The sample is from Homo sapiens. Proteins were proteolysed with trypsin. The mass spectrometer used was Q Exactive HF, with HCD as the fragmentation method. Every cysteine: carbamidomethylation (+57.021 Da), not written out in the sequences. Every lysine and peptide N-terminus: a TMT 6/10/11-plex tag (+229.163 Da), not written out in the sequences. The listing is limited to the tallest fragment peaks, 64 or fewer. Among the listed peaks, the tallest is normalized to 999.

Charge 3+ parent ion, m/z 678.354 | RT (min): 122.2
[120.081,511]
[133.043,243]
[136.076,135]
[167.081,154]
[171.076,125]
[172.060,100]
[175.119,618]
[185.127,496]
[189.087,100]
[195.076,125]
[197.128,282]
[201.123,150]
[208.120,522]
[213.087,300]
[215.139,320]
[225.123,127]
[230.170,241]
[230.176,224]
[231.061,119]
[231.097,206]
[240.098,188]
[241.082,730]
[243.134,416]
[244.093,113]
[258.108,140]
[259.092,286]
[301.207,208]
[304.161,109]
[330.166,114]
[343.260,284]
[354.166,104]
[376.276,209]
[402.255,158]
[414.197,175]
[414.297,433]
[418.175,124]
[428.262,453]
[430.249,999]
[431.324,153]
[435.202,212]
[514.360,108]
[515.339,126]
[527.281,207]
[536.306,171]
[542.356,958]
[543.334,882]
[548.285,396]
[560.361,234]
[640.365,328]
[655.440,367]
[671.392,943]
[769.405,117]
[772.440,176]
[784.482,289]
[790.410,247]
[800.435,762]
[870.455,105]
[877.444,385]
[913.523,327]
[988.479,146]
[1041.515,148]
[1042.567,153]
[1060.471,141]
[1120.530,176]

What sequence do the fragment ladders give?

Since the precursor at m/z 678.354 has charge 3+, its neutral mass is 2032.040 Da.

Reading from the C-terminal end, the y series starts at water plus a proton (19.018):
y1 175.119: +156.101 = R
y2 304.161: +129.042 = E
y3 435.202: +131.041 = M
y4 548.285: +113.083 = L/I
y6 790.410: +242.125 = a gap that may be E + L/I (this step gives no order)
y7 877.444: +87.034 = S
y9 1120.530: +243.086 = a gap that may be D + Q, or E + N, or G + W (this step gives no order)
From the last y ion up to MH+: 912.52 = an unread stretch

We read the b series from the N-terminus, starting from a proton (1.007):
b1 301.207: +300.200 = A with the terminal +229.16
b2 430.249: +129.042 = E
b3 543.334: +113.085 = L/I
b4 671.392: +128.058 = Q
b5 800.435: +129.043 = E
b6 913.523: +113.088 = L/I

From these steps alone: AELQEL<gap 243.086>S<gap 242.125>LMER. I and L are not distinguished.

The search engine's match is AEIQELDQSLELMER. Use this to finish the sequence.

- DQ: calculated 243.086, observed 243.086
- LE: calculated 242.127, observed 242.125
Peptide mass: 2032.035 Da (calculated).

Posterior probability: 99%
Fragment annotation: 175.119 is y1, 230.170 is whole tag, 301.207 is b1, 304.161 is y2, 330.166 is y5-H2O^2, 402.255 is a2, 418.175 is y3-NH3, 430.249 is b2, 435.202 is y3, 515.339 is a3, 543.334 is b3, 548.285 is y4, 671.392 is b4, 772.440 is a5, 790.410 is y6, 800.435 is b5, 877.444 is y7, 913.523 is b6, 988.479 is y8-NH3, 1120.530 is y9